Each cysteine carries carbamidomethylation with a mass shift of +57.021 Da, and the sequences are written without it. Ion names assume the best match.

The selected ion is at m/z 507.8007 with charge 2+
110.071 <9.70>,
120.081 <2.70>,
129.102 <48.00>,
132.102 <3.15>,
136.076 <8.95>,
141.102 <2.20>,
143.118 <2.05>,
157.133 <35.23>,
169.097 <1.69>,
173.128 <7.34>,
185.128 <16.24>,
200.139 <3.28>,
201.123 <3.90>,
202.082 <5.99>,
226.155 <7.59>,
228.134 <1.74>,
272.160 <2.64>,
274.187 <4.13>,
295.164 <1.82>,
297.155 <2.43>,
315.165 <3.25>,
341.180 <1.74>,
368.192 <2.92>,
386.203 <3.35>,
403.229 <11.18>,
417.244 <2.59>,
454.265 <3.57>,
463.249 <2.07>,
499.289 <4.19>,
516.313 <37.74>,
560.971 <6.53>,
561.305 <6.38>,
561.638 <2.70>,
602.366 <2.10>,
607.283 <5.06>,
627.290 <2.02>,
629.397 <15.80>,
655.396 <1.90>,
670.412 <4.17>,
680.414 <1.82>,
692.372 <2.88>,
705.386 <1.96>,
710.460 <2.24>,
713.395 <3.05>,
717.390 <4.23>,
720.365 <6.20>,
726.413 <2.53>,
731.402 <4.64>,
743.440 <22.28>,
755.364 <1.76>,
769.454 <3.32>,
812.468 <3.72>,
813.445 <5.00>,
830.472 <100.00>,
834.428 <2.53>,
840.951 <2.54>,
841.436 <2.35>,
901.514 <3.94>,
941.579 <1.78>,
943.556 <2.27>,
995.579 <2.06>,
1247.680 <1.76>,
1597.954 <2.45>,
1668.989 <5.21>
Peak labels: {"274.187": "y2", "403.229": "y3", "516.313": "y4", "629.397": "y5", "743.440": "y6", "830.472": "y7", "943.556": "y8", "185.128": "b2", "272.160": "b3", "386.203": "b4", "499.289": "b5", "726.413": "y6-NH3", "812.468": "y7-H2O", "813.445": "y7-NH3", "368.192": "b4-H2O", "157.133": "a2", "173.128": "int LS-CO", "200.139": "int NI-CO", "201.123": "int LS", "202.082": "int SN", "228.134": "int NI", "297.155": "int LSN-H2O", "315.165": "int LSN"}
ID: ALSNILERV
Reliability: 99%
Modifications: none
Formula: C44H79N13O14
Calculated monoisotopic mass: 1013.5869 Da
Mass error: -0.1 ppm
Share of listed intensity explained: 62%
Bonds covered: 7 of 8
Order taken from the database: R8-V9

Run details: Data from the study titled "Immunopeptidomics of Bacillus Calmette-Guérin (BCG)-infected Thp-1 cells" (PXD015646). Experimental condition: organism: Homo sapiens infected with Mycobacterium bovis BCG; strain: THP-1; material: macrophage-like cells (PMA-differentiated); treatment: infection with BCG-GFP; extract: HLA class I-bound peptides (W6/32 immunoprecipitation); fraction: pooled even HPLC fractions. The peptides were measured without protease digestion. Tandem mass spectra were obtained on Orbitrap Fusion Lumos.